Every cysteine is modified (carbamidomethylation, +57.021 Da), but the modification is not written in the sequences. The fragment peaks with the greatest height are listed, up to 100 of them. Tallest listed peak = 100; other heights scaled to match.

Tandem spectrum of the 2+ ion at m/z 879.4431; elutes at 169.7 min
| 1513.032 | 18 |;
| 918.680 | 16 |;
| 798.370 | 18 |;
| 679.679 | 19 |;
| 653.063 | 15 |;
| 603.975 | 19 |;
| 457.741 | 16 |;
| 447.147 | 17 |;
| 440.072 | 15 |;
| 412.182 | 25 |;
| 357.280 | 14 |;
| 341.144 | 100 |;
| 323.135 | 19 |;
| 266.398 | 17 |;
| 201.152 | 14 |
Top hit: GEPGAILTGDVPLEMMK
Estimated probability: 60%
Observed mass: 1756.872 Da
Explained peaks: 323.135 [b4-H2O+], 341.144 [b4+], 412.182 [b5+]

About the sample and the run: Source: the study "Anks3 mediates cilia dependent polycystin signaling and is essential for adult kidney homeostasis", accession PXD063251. Source organism: Mus musculus. The study asks how Anks3 mediates cilia-dependent polycystin signaling in the kidney. Anks3 was immunoprecipitated from primary kidney cell cultures of an inducible Pkd1 conditional mouse line, with (Pkd1 knockout) or without (wild type) in vitro doxycycline induction, three mice each. The Anks3 interactors and phosphorylation changes were compared by label-free proteomics. Experimental condition: strain: Pkd1 flox/flox; Pax8rtTA; TetOCre; material: primary kidney cell culture; extract: anti-Anks3 immunoprecipitate, 75 kDa gel band. The peptides result from digestion with trypsin. Source instrument: Q Exactive Plus.